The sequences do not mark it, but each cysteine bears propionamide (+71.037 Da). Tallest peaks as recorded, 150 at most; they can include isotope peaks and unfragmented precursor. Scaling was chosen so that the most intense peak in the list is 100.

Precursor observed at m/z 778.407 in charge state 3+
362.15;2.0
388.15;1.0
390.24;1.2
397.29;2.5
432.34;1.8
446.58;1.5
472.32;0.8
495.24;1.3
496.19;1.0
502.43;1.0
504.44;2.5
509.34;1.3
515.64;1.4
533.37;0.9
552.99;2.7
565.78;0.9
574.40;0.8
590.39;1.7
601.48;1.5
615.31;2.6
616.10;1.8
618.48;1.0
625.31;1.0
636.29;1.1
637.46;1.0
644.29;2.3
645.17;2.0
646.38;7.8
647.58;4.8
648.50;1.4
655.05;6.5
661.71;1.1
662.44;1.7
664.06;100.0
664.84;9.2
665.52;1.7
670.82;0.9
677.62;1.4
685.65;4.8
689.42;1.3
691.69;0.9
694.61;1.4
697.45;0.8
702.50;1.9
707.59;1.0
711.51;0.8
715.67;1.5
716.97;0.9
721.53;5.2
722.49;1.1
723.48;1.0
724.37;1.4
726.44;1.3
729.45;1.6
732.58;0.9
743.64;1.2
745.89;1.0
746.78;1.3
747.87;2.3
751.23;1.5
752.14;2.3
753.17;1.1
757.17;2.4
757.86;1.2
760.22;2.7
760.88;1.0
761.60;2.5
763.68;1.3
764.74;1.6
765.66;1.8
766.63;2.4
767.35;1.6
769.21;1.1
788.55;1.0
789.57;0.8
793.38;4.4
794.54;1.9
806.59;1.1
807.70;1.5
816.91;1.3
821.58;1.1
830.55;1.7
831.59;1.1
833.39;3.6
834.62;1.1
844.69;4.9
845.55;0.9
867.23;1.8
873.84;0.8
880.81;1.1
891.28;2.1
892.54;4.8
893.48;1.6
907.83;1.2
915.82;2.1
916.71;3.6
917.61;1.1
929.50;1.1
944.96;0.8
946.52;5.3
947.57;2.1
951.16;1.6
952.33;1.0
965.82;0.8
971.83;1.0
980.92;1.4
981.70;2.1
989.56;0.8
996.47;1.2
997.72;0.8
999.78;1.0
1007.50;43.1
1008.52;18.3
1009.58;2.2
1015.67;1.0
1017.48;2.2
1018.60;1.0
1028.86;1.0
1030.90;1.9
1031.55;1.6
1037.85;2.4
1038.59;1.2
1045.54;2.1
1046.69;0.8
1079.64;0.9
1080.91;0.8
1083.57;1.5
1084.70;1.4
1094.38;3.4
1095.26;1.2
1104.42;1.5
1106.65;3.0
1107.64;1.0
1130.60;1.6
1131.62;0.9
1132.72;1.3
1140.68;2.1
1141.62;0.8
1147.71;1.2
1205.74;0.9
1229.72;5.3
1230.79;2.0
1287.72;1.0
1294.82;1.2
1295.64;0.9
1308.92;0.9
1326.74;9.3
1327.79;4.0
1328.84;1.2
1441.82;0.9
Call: RFQTIM(ox)VDPPSVDETVEILK
Confidence: near certain
Other candidates: none
Formula: C103H169N25O34S | Bond coverage: 8 of 19 | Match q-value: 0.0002 | Observed mass: 2332.199 Da
Annotated peaks: 946.52 (y8) | 1045.54 (y9) | 1229.72 (y11) | 615.31 (y11(2+)) | 1326.74 (y12) | 664.06 (y12(2+)) | 721.53 (y13(2+)) | 646.38 (b5) | 793.38 (b6) | 397.29 (b6(2+)) | 892.54 (b7) | 1007.50 (b8) | 504.44 (b8(2+)) | 916.71 (b16(2+)) | 794.54 (b6 13C) | 893.48 (b7 13C) | 947.57 (y8 13C) | 1008.52 (b8 13C) | 1046.69 (y9 13C) | 1230.79 (y11 13C) | 1327.79 (y12 13C)

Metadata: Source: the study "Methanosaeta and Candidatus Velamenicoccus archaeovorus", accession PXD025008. Sample conditions: run type: fraction series; organism: Methanosaeta and Candidatus Velamenicoccus archaeovorus (enrichment culture); material: cells; medium: methanogenic medium with limonene as carbon source; extract: 10 000 S pellet (10kS cells); fraction: gel slice 04. The protein sample was treated with trypsin for digestion. Acquired on LTQ Orbitrap Velos with CID. Fragment tolerance: 0.5 m/z.